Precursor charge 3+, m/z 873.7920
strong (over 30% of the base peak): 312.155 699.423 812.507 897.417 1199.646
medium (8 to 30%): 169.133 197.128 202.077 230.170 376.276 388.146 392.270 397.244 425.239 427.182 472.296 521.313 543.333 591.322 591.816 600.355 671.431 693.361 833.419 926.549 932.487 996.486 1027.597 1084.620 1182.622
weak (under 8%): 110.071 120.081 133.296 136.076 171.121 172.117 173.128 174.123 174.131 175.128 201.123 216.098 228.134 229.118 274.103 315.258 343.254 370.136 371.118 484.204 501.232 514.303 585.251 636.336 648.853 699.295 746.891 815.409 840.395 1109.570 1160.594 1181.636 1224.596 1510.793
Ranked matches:
1) [TMT6plex]-IEAGVINTGDPVDIVGM[Dioxidation]GDEK[TMT6plex], fairly high
Modified residues: a TMT 6/10/11-plex tag on the N-terminus, dioxidation on M17 and a TMT 6/10/11-plex tag on K21 | Calculated mass: 2618.3515 Da | Mass error: +1.0 ppm | Share of listed intensity explained: 74% | Bond coverage: 16 of 20 | Source protein: Elongation factor Tu (tuf, A0A1Z3W546)
Matched peaks:
- y1, 376.28
- y5, 840.40
- y6, 897.42
- y7, 996.49
- y8, 1109.57
- y9, 1224.60
- b1, 343.25
- b2, 472.30
- b3, 543.33
- b4, 600.36
- b5, 699.42
- b6, 812.51
- b7, 926.55
- b8, 1027.60
- b9, 1084.62
- b10, 1199.65
- b13, 1510.79
- b10-H2O, 1181.64
- b10-NH3, 1182.62
- a1, 315.26
- a5, 671.43
- int. PV-CO, 169.13
- int. PV, 197.13
- int. DI-CO, 201.12
- int. NT, 216.10
- int. IN, 228.13
- int. DI, 229.12
- int. TGD, 274.10
- int. DPV, 312.16
- int. NTGD, 388.15
- int. PVDI, 425.24
- int. DPVD, 427.18
- tag ion, 230.17

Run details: Origin (species): Chryseobacterium sp. P567. Recorded for this sample: strain: WX1; material: cells; time: 24 h; medium: doxycycline degradation medium. Digestion enzyme: trypsin. Fragmentation was carried out by HCD, with Orbitrap Exploris 480 as the instrument.